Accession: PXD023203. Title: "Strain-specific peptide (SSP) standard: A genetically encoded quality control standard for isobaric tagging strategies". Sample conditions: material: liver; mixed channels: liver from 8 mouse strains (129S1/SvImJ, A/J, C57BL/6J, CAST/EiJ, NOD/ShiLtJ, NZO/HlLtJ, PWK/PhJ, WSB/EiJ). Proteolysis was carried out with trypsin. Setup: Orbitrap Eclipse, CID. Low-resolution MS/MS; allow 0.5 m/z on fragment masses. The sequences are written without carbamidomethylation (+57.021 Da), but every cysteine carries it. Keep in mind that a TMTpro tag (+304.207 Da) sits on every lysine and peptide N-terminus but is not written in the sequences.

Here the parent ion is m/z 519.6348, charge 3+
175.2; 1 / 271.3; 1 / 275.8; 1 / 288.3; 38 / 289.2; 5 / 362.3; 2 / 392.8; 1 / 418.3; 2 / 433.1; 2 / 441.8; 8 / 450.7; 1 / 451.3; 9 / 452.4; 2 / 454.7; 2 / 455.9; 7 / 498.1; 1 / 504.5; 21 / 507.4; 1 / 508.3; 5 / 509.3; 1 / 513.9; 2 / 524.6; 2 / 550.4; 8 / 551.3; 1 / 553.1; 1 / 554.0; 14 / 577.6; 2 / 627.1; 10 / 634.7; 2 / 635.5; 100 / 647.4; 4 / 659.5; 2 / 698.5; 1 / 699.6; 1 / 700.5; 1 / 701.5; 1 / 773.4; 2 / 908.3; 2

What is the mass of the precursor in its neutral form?
1555.883 Da [(m/z − 1.00728) × 3].

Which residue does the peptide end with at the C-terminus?
R = arginine.

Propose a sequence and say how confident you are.
* ILQNHMLDLR (secure)

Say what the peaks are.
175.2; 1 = unassigned / 271.3; 1 = unassigned / 275.8; 1 = unassigned / 288.3; 38 = y2 / 289.2; 5 = unassigned / 362.3; 2 = unassigned / 392.8; 1 = unassigned / 418.3; 2 = b1 / 433.1; 2 = unassigned / 441.8; 8 = unassigned / 450.7; 1 = unassigned / 451.3; 9 = unassigned / 452.4; 2 = unassigned / 454.7; 2 = unassigned / 455.9; 7 = b5++ / 498.1; 1 = unassigned / 504.5; 21 = unassigned / 507.4; 1 = unassigned / 508.3; 5 = unassigned / 509.3; 1 = unassigned / 513.9; 2 = unassigned / 524.6; 2 = unassigned / 550.4; 8 = unassigned / 551.3; 1 = unassigned / 553.1; 1 = unassigned / 554.0; 14 = unassigned / 577.6; 2 = unassigned / 627.1; 10 = unassigned / 634.7; 2 = unassigned / 635.5; 100 = b8++ / 647.4; 4 = y5 / 659.5; 2 = unassigned / 698.5; 1 = unassigned / 699.6; 1 = unassigned / 700.5; 1 = unassigned / 701.5; 1 = unassigned / 773.4; 2 = b4 / 908.3; 2 = unassigned

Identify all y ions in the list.
y2 and y5.

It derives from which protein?
Glucokinase regulatory protein (Gckr, Q91X44), residues 500 to 509.

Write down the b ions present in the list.
b1, b4, b5 and b8.

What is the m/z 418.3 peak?
The annotation at m/z 418.3 is b1, which stands for the first residue (I), charge 1+.